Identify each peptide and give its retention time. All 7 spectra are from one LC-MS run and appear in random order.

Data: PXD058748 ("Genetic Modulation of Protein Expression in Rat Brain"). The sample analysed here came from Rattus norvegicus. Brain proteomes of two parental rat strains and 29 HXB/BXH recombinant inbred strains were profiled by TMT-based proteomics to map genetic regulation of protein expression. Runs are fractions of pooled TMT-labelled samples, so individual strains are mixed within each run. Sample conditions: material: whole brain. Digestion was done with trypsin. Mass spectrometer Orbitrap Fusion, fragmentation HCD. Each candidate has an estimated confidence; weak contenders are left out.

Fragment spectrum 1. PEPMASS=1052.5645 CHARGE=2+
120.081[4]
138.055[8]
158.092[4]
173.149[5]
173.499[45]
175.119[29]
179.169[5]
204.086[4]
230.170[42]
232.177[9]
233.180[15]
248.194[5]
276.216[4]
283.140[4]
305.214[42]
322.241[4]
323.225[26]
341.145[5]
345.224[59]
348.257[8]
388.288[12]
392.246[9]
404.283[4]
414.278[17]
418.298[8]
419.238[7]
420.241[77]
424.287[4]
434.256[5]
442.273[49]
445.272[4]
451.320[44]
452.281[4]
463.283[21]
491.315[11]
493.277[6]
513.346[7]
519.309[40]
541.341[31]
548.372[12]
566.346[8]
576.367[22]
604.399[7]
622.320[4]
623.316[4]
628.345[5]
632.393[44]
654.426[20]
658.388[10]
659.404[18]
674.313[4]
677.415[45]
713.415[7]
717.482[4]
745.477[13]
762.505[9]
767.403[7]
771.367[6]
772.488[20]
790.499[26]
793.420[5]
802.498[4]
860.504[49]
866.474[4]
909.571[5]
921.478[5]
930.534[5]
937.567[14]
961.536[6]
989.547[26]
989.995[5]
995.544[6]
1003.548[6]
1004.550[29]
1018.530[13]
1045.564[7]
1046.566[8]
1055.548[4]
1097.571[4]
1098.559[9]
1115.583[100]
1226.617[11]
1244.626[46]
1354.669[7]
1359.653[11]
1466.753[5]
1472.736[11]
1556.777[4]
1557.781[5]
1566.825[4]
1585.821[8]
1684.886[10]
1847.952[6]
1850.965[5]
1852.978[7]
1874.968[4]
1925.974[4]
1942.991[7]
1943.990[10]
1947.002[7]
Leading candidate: [TMTpro]-DVLLDEPPQGLYDAVR [near certain, 99%]
Marked peaks: 158.092 is y1-NH3, 175.119 is y1, 283.140 is internal-PQG, 305.214 is whole tag, 345.224 is y3, 392.246 is a1, 420.241 is b1, 491.315 is a2, 493.277 is internal-PPQGL, 519.309 is b2, 604.399 is a3, 623.316 is y5, 632.393 is b3, 674.313 is internal-PQGLYD, 717.482 is a4, 745.477 is b4, 793.420 is y7, 860.504 is b5, 921.478 is y8, 989.547 is b6, 1018.530 is y9, 1097.571 is y10-H2O, 1098.559 is y10-NH3, 1115.583 is y10, 1226.617 is y11-H2O, 1244.626 is y11, 1359.653 is y12, 1472.736 is y13, 1585.821 is y14, 1684.886 is y15
Eluted at 87.3 min

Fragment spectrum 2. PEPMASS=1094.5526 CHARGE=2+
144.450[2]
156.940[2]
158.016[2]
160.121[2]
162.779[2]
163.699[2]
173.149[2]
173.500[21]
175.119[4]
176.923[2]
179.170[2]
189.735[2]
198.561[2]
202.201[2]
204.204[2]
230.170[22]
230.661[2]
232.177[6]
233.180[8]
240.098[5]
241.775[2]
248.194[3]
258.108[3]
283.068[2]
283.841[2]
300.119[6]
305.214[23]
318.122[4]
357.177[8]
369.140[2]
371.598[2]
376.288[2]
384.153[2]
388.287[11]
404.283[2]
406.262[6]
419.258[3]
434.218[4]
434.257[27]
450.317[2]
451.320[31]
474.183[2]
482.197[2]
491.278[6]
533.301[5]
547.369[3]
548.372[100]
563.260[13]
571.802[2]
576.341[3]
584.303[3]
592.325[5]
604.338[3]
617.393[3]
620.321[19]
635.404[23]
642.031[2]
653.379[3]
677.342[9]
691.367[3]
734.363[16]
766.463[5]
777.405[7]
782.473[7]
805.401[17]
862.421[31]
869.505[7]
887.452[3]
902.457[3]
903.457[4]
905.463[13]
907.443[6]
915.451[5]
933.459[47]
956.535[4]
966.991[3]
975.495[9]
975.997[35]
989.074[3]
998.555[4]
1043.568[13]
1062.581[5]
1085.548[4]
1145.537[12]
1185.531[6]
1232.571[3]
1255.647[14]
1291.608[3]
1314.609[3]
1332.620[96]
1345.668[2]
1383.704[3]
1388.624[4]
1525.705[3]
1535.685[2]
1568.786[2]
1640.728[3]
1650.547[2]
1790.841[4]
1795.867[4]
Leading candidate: [TMTpro]-EGEGGAGAPDSSSFSPK[TMTpro] [near certain, 99%]
Marked peaks: 300.119 is internal-PDS, 305.214 is whole tag, 406.262 is a1, 434.257 is b1, 451.320 is y1, 474.183 is internal-PDSSS, 491.278 is b2, 548.372 is y2, 592.325 is a3, 617.393 is y3-H2O, 620.321 is b3, 635.404 is y3, 677.342 is b4, 734.363 is b5, 777.405 is a6, 782.473 is y4, 805.401 is b6, 862.421 is b7, 869.505 is y5, 905.463 is a8, 915.451 is b8-H2O, 933.459 is b8, 956.535 is y6, 1043.568 is y7, 1085.548 is p-H2O++, 1145.537 is b10, 1232.571 is b11, 1255.647 is y9, 1383.704 is y11, 1388.624 is b13-H2O, 1535.685 is b14-H2O, 1568.786 is y14, 1640.728 is b15
Eluted at 34.2 min

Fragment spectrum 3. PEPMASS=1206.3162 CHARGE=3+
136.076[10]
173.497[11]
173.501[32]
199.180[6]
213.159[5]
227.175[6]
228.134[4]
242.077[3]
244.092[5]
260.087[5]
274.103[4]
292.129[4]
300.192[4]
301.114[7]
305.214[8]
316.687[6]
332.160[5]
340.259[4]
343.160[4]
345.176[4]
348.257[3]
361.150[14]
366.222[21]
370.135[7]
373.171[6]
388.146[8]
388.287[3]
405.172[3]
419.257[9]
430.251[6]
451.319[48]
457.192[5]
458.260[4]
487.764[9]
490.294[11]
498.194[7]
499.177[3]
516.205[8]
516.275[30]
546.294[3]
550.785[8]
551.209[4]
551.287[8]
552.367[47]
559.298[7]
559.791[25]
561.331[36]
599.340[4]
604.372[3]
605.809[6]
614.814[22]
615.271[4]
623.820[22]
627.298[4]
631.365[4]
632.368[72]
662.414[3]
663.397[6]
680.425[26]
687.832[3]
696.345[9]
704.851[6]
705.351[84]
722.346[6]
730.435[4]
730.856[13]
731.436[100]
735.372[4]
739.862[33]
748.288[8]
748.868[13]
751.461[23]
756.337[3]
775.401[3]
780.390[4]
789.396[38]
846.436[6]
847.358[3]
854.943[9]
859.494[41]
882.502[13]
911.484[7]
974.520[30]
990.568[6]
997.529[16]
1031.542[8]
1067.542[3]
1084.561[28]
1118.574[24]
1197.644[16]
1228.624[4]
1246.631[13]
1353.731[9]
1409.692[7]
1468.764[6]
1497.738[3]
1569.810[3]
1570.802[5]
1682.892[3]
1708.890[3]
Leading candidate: [TMTpro]-NAAAVQDGSQYSVLLIITDGVISDMAQTK[TMTpro] [near certain, 99%]
Marked peaks: 136.076 is immonium Y, 199.180 is internal-LL-CO, 213.159 is internal-VL, 227.175 is internal-LL, 228.134 is internal-VQ, 242.077 is internal-DGS-H2O, 244.092 is internal-QD, 260.087 is internal-DGS, 274.103 is internal-TDG, 292.129 is internal-QY, 300.192 is internal-SVL, 301.114 is internal-QDG, 305.214 is whole tag, 340.259 is internal-LLI, 343.160 is internal-VQD, 373.171 is internal-TDGV, 388.146 is internal-QDGS, 419.257 is b1, 451.319 is y1, 490.294 is b2, 552.367 is y2, 561.331 is b3, 604.372 is a4, 632.368 is b4, 662.414 is y3-H2O, 663.397 is y3-NH3, 680.425 is y3, 731.436 is b5, 751.461 is y4, 859.494 is b6, 882.502 is y5, 974.520 is b7, 997.529 is y6, 1031.542 is b8, 1067.542 is y7-NH3, 1084.561 is y7, 1118.574 is b9, 1197.644 is y8, 1228.624 is b10-H2O, 1246.631 is b10, 1353.731 is y10, 1409.692 is b11, 1468.764 is y11, 1569.810 is y12, 1570.802 is y12 isotope, 1682.892 is y13, 1708.890 is b14
Eluted at 104.9 min

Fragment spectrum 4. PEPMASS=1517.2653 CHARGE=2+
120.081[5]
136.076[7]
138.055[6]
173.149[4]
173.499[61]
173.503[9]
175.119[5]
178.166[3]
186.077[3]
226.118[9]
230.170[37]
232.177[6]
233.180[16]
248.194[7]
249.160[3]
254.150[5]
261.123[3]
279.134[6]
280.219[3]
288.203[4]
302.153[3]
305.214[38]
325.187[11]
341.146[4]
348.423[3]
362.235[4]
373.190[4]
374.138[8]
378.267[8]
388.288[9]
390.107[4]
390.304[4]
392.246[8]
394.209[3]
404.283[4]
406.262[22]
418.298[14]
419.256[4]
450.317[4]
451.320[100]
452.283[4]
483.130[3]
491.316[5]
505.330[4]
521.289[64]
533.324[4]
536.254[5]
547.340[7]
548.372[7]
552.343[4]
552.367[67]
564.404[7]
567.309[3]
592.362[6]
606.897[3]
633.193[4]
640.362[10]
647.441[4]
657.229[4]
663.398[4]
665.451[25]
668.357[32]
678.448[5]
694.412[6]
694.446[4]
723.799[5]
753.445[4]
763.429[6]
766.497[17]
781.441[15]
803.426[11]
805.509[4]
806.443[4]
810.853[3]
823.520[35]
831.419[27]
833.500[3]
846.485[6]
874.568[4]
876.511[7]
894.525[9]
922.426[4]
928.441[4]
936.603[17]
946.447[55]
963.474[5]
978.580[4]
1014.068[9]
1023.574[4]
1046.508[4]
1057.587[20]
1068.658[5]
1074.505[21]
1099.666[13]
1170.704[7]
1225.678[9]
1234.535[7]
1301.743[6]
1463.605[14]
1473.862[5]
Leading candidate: [TMTpro]-TDFYDQC[Carbamidomethyl]NDVGLMAYLGTITK[TMTpro] [near certain, 99%]
Marked peaks: 120.081 is immonium F, 136.076 is immonium Y, 302.153 is internal-GLM, 305.214 is whole tag, 373.190 is internal-GLMA, 378.267 is a1, 390.107 is internal-C[Carbamidomethyl]ND, 406.262 is b1, 451.320 is y1, 521.289 is b2, 552.367 is y2, 640.362 is a3, 647.441 is y3-H2O, 665.451 is y3, 668.357 is b3, 766.497 is y4, 803.426 is a4, 805.509 is y5-H2O, 823.520 is y5, 831.419 is b4, 928.441 is b5-H2O, 936.603 is y6, 946.447 is b5, 1046.508 is a6, 1074.505 is b6, 1099.666 is y7, 1170.704 is y8, 1234.535 is b7, 1301.743 is y9, 1463.605 is b9
Eluted at 96.7 min

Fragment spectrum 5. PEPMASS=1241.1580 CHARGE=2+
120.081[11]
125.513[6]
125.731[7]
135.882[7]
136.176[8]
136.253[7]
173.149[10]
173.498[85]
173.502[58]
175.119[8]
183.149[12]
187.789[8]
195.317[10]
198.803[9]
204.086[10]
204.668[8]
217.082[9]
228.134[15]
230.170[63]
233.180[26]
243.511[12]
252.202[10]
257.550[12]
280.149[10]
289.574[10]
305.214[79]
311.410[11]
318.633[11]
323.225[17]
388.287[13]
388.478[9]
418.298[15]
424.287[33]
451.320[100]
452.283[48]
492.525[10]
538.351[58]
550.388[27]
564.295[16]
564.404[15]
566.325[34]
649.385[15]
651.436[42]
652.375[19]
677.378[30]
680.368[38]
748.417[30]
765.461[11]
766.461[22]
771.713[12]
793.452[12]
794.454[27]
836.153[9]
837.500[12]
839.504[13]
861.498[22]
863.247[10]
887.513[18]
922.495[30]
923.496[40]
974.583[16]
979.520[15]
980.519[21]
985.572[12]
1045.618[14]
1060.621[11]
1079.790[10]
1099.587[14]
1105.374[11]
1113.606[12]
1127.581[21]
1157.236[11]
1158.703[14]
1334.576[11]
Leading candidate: [TMTpro]-FNNLEGFLEEFADISK[TMTpro] [near certain, 99%]
Marked peaks: 120.081 is immonium F, 305.214 is whole tag, 424.287 is a1, 451.320 is y1, 452.283 is b1, 538.351 is y2, 566.325 is b2, 651.436 is y3, 652.375 is a3, 680.368 is b3, 765.461 is a4, 766.461 is y4, 793.452 is b4, 837.500 is y5, 922.495 is b5, 979.520 is b6, 1113.606 is y7
Eluted at 102.9 min

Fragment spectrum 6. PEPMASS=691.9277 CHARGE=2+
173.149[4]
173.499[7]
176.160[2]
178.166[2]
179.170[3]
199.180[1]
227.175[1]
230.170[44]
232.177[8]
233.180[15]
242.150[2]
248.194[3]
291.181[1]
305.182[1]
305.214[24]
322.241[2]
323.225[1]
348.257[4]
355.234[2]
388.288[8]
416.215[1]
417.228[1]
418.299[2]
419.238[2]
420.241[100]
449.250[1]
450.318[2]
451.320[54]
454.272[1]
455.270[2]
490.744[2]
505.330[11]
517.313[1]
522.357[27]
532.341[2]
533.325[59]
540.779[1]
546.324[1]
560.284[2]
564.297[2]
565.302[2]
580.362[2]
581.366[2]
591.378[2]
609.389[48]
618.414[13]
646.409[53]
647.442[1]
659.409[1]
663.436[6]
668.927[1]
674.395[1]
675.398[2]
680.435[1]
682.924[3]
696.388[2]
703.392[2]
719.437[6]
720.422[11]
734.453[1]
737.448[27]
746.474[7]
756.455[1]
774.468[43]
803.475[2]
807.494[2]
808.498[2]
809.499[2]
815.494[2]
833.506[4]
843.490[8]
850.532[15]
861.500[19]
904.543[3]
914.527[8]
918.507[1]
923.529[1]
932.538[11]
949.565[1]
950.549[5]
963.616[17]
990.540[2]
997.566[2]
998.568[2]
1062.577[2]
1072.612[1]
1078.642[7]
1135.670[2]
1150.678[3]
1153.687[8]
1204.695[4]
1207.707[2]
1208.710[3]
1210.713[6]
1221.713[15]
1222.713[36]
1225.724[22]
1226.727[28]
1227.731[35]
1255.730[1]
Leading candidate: [TMTpro]-DLLQSAK[TMTpro] [near certain, 99%]
Marked peaks: 199.180 is internal-LL-CO, 227.175 is internal-LL, 242.150 is internal-LQ, 305.214 is whole tag, 355.234 is internal-LLQ, 420.241 is b1, 451.320 is y1, 505.330 is a2, 522.357 is y2, 533.325 is b2, 591.378 is y3-H2O, 609.389 is y3, 618.414 is a3, 646.409 is b3, 682.924 is p-H2O++, 719.437 is y4-H2O, 720.422 is y4-NH3, 737.448 is y4, 746.474 is a4, 756.455 is b4-H2O, 774.468 is b4, 833.506 is y5-NH3, 843.490 is b5-H2O, 850.532 is y5, 861.500 is b5, 904.543 is a6, 914.527 is b6-H2O, 932.538 is b6, 963.616 is y6
Eluted at 45.5 min

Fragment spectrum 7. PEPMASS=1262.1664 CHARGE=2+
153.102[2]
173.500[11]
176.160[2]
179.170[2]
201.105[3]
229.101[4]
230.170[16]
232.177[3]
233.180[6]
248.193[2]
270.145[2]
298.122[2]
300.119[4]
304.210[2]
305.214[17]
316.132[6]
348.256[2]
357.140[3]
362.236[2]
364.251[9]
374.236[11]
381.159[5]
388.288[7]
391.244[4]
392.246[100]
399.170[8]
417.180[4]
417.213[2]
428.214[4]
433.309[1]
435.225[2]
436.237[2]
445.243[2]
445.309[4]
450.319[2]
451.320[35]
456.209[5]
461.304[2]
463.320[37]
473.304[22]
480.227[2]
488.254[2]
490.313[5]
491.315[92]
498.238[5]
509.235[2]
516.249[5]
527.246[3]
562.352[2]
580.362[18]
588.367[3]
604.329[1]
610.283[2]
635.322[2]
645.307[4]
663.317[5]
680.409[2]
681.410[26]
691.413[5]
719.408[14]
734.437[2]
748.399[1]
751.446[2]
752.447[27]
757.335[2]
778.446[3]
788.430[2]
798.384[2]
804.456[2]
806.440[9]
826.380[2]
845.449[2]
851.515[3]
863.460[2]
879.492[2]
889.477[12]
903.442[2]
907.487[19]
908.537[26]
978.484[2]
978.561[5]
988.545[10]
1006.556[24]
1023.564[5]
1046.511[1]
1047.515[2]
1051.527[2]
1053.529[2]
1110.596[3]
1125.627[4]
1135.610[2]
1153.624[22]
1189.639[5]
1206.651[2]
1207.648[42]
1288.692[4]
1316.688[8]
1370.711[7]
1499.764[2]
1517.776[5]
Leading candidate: [TMTpro]-SVPMSTVFYPSDGVATEK[TMTpro] [near certain, 99%]
Marked peaks: 201.105 is internal-PM-CO, 229.101 is internal-PM, 298.122 is internal-PMS-H2O, 300.119 is internal-PSD, 305.214 is whole tag, 316.132 is internal-PMS, 357.140 is internal-PSDG, 364.251 is a1, 392.246 is b1, 417.180 is internal-PMST, 433.309 is y1-H2O, 435.225 is internal-STVF, 451.320 is y1, 456.209 is internal-PSDGV, 463.320 is a2, 473.304 is b2-H2O, 491.315 is b2, 516.249 is internal-PMSTV, 527.246 is internal-PSDGVA, 562.352 is y2-H2O, 580.362 is y2, 588.367 is b3, 604.329 is y9++, 663.317 is internal-PMSTVF, 681.410 is y3, 691.413 is a4, 719.408 is b4, 734.437 is y4-H2O, 752.447 is y4, 778.446 is a5, 788.430 is b5-H2O, 806.440 is b5, 851.515 is y5, 879.492 is a6, 889.477 is b6-H2O, 907.487 is b6, 908.537 is y6, 978.561 is a7, 988.545 is b7-H2O, 1006.556 is b7, 1023.564 is y7, 1110.596 is y8, 1125.627 is a8, 1135.610 is b8-H2O, 1153.624 is b8, 1189.639 is y9-H2O, 1207.648 is y9, 1288.692 is a9, 1316.688 is b9, 1370.711 is y10, 1499.764 is y11-H2O, 1517.776 is y11
Eluted at 80.7 min